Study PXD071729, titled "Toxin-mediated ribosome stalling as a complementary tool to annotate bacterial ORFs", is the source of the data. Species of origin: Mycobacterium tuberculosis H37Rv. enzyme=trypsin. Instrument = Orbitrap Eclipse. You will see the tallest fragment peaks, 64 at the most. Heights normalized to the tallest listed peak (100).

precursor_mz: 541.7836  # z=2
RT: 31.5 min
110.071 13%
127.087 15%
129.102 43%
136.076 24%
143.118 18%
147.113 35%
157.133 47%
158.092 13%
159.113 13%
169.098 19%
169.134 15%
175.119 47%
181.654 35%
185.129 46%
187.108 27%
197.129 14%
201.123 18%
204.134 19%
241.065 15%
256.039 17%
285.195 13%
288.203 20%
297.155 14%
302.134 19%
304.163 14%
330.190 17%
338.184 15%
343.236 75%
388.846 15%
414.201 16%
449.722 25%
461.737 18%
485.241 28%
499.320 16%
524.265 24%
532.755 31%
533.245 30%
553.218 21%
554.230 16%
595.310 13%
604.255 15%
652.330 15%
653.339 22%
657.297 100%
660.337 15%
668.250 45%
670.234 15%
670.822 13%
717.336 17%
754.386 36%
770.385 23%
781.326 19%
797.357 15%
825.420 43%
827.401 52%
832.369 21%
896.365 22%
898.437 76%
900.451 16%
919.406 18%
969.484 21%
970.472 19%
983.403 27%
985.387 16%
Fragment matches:
ion	m/z
imm H	110.071
a2	157.133
y1-NH3	158.092
y1	175.119
b2	185.129
y2	304.163
y7^2	414.201
y8^2	449.722
y9^2	485.241
y5	657.297
y6	770.385
y7	827.401
y8	898.437
y9	969.484
Best candidate: LAAGISEHER (confidence 0.99)
PTMs: none
Molecular formula: C45H75N15O16
Calculated monoisotopic mass: 1081.5516 Da
Bonds covered: 7 of 9
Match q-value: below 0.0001
Protein match: Mycolipanoate synthase (msl3, A0A089QRB9)
Location: 1173-1182
Taxon: Mycobacterium tuberculosis
Residues the ladder does not order: S6-H8
Probable second peptide in the scan: VSDLDAM[+15.9949]C[+57.0215]R, 2+, precursor 541.73. Ions: b2 187.108, b3 302.134, y4 553.218, y5 668.250, y7 896.365